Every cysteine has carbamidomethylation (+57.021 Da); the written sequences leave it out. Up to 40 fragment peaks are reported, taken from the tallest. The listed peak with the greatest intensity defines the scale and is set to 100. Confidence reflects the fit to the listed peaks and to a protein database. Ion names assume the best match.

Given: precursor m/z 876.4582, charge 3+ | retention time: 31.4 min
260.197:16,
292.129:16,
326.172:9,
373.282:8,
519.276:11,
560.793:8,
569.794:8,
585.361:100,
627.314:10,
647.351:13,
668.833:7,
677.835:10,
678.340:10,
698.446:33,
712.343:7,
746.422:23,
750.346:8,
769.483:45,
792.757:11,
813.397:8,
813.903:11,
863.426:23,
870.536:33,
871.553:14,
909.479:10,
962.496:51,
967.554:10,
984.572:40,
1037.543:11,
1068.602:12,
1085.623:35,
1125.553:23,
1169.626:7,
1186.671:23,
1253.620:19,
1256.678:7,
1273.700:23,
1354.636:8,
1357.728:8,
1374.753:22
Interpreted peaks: 260.197 y2+ +LK, 373.282 y3+ +I, 585.361 y5+ +PD, 698.446 y6+ +L, 769.483 y7+ +A, 870.536 y8+ +T, 984.572 y9+ +N, 1085.623 y10+ +T, 1186.671 y11+ +T, 1273.700 y12+ +S, 1374.753 y13+ +T, 750.346 b7+, 863.426 b8+ +L, 962.496 b9+ +V, 1125.553 b10+ +Y, 1253.620 b11+ +Q, 627.314 b11++, 677.835 b12++ +T, 967.554 y9-NH3+, 1068.602 y10-NH3+, 1256.678 y12-NH3+, 1357.728 y13-NH3+, 668.833 b12-H2O++, 712.343 b13-H2O++, 813.397 b15-H2O++, 292.129 int. YQ, 326.172 int. LPD, 647.351 int. PGEHLL, 678.340 b12++ iso1, 813.903 b15-H2O++ iso1
Top candidate: SEPGEHLLVYQTSTTNTALPDILK 0.99
Modifications: none | Elemental formula: C116H187N29O40 | Calculated monoisotopic mass: 2626.3490 Da | Error: +1.4 ppm | Bond coverage: 15 of 23 | From protein: Teichoic acid biosynthesis protein (MXAN_1404, Q1DCG2) | Residues: 194-217 | Organism: Myxococcus xanthus | Observed mass: 2626.353 Da | Order taken from the database: S1-L7, P20-D21, L23-K24

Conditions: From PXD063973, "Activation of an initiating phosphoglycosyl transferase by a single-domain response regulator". This sample is of Myxococcus xanthus DK 1622 origin. Proteolysis was carried out with trypsin. Acquisition: HCD on Orbitrap Exploris 480.